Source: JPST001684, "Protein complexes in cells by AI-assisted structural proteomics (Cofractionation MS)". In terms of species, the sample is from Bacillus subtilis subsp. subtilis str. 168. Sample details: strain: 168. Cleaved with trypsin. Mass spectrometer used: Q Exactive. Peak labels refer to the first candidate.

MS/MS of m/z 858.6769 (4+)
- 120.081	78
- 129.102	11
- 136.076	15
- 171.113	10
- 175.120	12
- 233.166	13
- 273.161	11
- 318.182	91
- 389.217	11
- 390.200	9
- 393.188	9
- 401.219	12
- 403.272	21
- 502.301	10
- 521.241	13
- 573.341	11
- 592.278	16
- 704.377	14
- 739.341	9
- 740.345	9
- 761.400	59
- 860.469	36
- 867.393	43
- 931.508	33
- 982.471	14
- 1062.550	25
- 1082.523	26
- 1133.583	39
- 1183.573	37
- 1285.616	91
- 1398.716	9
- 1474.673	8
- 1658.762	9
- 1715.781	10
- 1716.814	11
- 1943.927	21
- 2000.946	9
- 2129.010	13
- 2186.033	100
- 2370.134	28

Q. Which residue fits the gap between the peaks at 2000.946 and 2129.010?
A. The gap amounts to 128.064; the matching residue is glutamine (Q) at residue mass 128.059.

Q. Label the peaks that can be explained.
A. 175.12 y1+, 318.18 y2+, 389.22 y3+, 502.30 y4+, 573.34 y5+, 704.38 y6+, 761.40 y7+, 860.47 y8+, 931.51 y9+, 1062.55 y10+, 1133.58 y11+, 393.19 b4+, 1474.67 b15+, 867.39 b18++, 1943.93 b20+, 2000.95 b21+, 2129.01 b22+, 2186.03 b23+, 2370.13 b25+, 1398.72 y29-NH3++, 1658.76 b17-H2O+, 1715.78 b18-H2O+, 171.11 a2+, 120.08 imm(F)

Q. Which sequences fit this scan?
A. {"TPGHPEFGHTAGVDATTGPLGQGIAMAVGMAIAE(me)R": 0.90}

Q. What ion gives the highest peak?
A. The ion b23+ gives the peak at m/z 2186.033; it corresponds to the first 23 residues (TPGHPEFGHTAGVDATTGPLGQG), charge 1+.

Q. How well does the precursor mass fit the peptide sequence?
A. Using the theoretical m/z of 858.6763, one obtains an error of +0.7 ppm.

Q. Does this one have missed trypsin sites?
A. None were missed.

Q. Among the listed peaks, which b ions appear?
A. b4, b15, b18, b20, b21, b22, b23 and b25.